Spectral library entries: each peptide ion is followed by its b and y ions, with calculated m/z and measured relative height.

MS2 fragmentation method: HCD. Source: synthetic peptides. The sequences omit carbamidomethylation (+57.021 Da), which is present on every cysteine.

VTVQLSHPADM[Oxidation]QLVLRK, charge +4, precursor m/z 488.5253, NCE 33
147.113	5 y1
201.123	81 b2
258.187	3 y4 2+
303.214	11 y2
314.729	5 y5 2+
396.225	2 y10 3+
416.298	45 y3
428.250	2 b4
441.912	3 y11 3+
452.276	6 y7 2+
508.617	2 y13 3+
509.789	3 y8 2+
515.366	100 y4
524.775	2 b10 2+
545.308	31 y9 2+
551.303	6 y14 3+
584.326	3 y15 3+
593.834	82 y10 2+
628.450	47 y5
662.364	22 y11 2+
705.880	33 y12 2+
756.509	18 y6
762.422	55 y13 2+
826.451	31 y14 2+
903.544	13 y7
1018.571	7 y8
1089.609	9 y9
1186.661	49 y10

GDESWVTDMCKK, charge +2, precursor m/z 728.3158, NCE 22
147.113	14 y1
173.056	11 b2
275.208	7 y2
302.098	10 b3
389.130	14 b4
435.238	8 y3
534.254	21 y8 2+
566.279	42 y4
575.210	16 b5
577.770	41 y9 2+
642.292	77 y10 2+
674.278	22 b6
681.306	20 y5
699.805	6 y11 2+
775.326	6 b7
782.354	100 y6
881.422	95 y7
890.353	16 b8
1067.501	32 y8
1154.533	15 y9
1181.424	2 b10
1309.519	3 b11

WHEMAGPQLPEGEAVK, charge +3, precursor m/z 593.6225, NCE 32
147.113	5 y1
227.098	5 b3 2+
246.181	2 y2
317.218	4 y3
324.146	8 b2
365.193	47 y7 2+
405.174	6 b7 2+
421.735	2 y8 2+
453.188	7 b3
469.203	8 b8 2+
503.282	12 y5
525.745	3 b9 2+
534.290	2 y10 2+
584.229	5 b4
632.325	10 y6
655.266	14 b5
712.287	46 b6
729.378	100 y7
809.340	2 b7
842.462	11 y8
937.398	28 b8
1050.483	5 b9

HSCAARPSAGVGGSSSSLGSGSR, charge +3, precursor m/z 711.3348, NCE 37
175.119	9 y1
225.098	27 b2
319.172	4 y3
463.226	14 y5
498.227	5 b10 2+
569.278	4 y13 2+
604.783	4 b13 2+
663.342	11 y7
750.374	13 y8
837.406	9 y9
838.919	6 y19 2+
874.438	13 y20 2+
924.438	5 y10
954.453	45 y21 2+
981.460	7 y11
995.448	8 b10
997.969	100 y22 2+
1038.481	23 y12
1194.571	7 y14
1449.693	14 y17

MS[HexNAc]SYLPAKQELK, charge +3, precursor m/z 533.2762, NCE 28
147.113	9 y1
260.197	13 y2
389.239	2 y3
407.245	7 y7 2+
463.787	5 y8 2+
517.298	4 y4
545.319	4 y9 2+
588.835	18 y10 2+
645.393	3 y5
716.430	3 y6
813.483	100 y7
926.567	16 y8
1089.630	6 y9
1176.662	8 y10

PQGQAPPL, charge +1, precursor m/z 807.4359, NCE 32
226.119	19 b2
229.155	21 y2
283.140	8 b3
326.207	100 y3
397.245	6 y4
411.199	22 b4
482.236	35 b5
579.289	10 b6

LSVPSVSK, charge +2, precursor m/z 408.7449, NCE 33
147.113	14 y1
201.123	24 b2
234.145	22 y2
259.153	9 y5 2+
300.192	1 b3
308.687	1 y6 2+
333.213	13 y3
420.245	14 y4
517.298	100 y5
616.366	18 y6
703.398	20 y7

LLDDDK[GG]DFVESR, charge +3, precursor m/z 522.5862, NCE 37
175.119	23 y1
227.175	14 b2
262.151	66 y2
319.169	4 y5 2+
391.194	70 y3
490.262	55 y4
497.751	5 y7 2+
637.330	69 y5
752.357	100 y6
929.421	5 b7
994.495	11 y7
1109.522	6 y8
1224.549	5 y9

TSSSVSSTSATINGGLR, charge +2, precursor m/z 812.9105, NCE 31
175.119	8 y1
189.087	10 b2
276.119	2 b3
345.224	1 y3
363.151	5 b4
402.246	5 y4
462.219	2 b5
516.289	12 y5
549.251	2 b6
629.373	8 y6
730.421	16 y7
801.458	17 y8
888.490	32 y9
989.537	28 y10
1076.569	36 y11
1163.601	100 y12
1262.670	14 y13
1349.702	7 y14
1436.734	4 y15